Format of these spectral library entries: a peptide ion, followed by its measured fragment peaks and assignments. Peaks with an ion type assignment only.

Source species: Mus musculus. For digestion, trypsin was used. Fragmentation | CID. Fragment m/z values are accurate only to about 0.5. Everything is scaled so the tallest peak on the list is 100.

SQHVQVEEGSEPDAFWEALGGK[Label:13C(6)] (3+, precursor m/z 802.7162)
ion at 267.16, 9 = y3 | ion at 380.27, 8 = y4
ion at 451.20, 8 = y5 | ion at 580.30, 17 = y6 or b5
ion at 596.77, 18 = b11-H2O²⁺ | ion at 598.88, 79 = y11²⁺
ion at 606.00, 55 = b11²⁺ | ion at 679.28, 9 = b6
ion at 680.21, 5 = b6 isotope | ion at 726.37, 4 = y14-H2O²⁺
ion at 735.39, 6 = y14²⁺ | ion at 738.38, 7 = b14-H2O²⁺
ion at 747.67, 13 = b14²⁺ | ion at 748.33, 3 = y7-H2O
ion at 766.31, 30 = y7 | ion at 767.29, 11 = y7 isotope
ion at 808.44, 5 = b7 | ion at 821.32, 15 = b15²⁺
ion at 913.46, 21 = y8 | ion at 914.44, 14 = y8 isotope
ion at 937.43, 7 = b8 | ion at 938.46, 5 = b8 isotope
ion at 984.59, 9 = y9 | ion at 1014.08, 5 = b18²⁺
ion at 1070.71, 21 = b19²⁺ | ion at 1081.41, 6 = b10
ion at 1099.41, 15 = y10 or b20²⁺ | ion at 1196.55, 100 = y11
ion at 1197.59, 60 = y11 isotope | ion at 1210.53, 44 = b11
ion at 1211.57, 27 = b11 isotope | ion at 1325.59, 5 = y12
Confidence in the match: near certain, 99%